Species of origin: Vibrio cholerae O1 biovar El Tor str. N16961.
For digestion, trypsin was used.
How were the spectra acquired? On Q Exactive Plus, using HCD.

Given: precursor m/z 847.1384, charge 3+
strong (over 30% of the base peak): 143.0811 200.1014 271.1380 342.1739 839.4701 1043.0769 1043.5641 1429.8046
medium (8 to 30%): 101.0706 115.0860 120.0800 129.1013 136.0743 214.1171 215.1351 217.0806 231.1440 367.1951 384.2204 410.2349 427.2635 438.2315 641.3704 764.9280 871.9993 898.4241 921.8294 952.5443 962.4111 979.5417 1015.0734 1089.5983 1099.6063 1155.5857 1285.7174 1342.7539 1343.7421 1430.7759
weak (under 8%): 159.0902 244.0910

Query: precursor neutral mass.
With 1.00728 as the proton mass, (m/z − 1.00728) × 3 = 2538.393 Da.

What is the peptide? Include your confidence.
AAAQLGADVTLVSGPVHLPTPVGVNR [99%]

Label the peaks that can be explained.
839.4701	y8
143.0811	b2
1043.0769	y21++
200.1014	int. AQ
1429.8046	y14
342.1739	b4
271.1380	int. AAQ
214.1171	b3
1285.7174	y12
101.0706	imm Q
115.0860	a2
764.9280	y15++
952.5443	y9
438.2315	b5-NH3
871.9993	y17++
641.3704	y6
1089.5983	y10
1342.7539	y13
1099.6063	y22++
384.2204	int. AAQL
244.0910	int. GAD

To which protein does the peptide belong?
Coenzyme A biosynthesis bifunctional protein CoaBC (coaBC, Q9KVD1), residues 223 to 248.

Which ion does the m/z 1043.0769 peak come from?
What appears at m/z 1043.0769 is y21++, namely the last 21 residues (GADVTLVSGPVHLPTPVGVNR), charge 2+.

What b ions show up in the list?
b2, b3 and b4.